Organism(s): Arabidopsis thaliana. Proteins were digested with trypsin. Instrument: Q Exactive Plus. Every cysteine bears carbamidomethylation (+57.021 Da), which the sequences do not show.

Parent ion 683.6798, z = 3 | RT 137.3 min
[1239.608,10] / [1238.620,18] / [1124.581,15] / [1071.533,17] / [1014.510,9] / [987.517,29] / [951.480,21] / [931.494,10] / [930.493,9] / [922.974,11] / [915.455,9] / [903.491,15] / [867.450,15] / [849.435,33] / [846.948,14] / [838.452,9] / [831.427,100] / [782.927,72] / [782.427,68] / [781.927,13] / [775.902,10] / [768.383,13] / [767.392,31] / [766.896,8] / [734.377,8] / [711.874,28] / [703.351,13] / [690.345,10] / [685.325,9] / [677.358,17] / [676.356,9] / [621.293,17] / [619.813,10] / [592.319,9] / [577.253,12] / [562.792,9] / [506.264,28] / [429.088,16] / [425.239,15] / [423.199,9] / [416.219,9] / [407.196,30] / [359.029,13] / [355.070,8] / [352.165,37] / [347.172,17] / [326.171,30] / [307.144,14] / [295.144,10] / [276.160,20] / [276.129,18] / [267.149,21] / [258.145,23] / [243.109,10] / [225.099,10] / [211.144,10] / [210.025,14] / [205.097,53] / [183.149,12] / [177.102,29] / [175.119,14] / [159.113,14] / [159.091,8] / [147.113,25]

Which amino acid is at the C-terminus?
That is lysine (K).

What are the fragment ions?
147.113 -> y1, 177.102 -> a2, 183.149 -> int. PL-CO, 205.097 -> b2, 211.144 -> int. PL, 258.145 -> y2-H2O, 267.149 -> int. FF-CO, 295.144 -> int. FF, 326.171 -> int. PLD, 347.172 -> int. FQA, 352.165 -> b3, 407.196 -> y3, 416.219 -> y7++, 425.239 -> int. VPLD, 506.264 -> y4, 562.792 -> y10++, 619.813 -> y11++, 621.293 -> y5, 676.356 -> y12++, 685.325 -> int. PLDVME, 711.874 -> y13++, 734.377 -> y6, 766.896 -> y14-H2O++, 767.392 -> y14-NH3++, 775.902 -> y14++, 831.427 -> y7, 849.435 -> y15++, 922.974 -> y16++, 930.493 -> y8, 931.494 -> y8 iso1, 951.480 -> y17++, 987.517 -> y9, 1124.581 -> y10, 1238.620 -> y11

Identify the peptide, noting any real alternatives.
FGFFQAINHGVPLDVMEK, probability 99%

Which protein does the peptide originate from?
Probable 2-oxoacid dependent dioxygenase (GSL-OH, Q9SKK4), residues 84 to 101 (not unique: other genes encoding it, 2).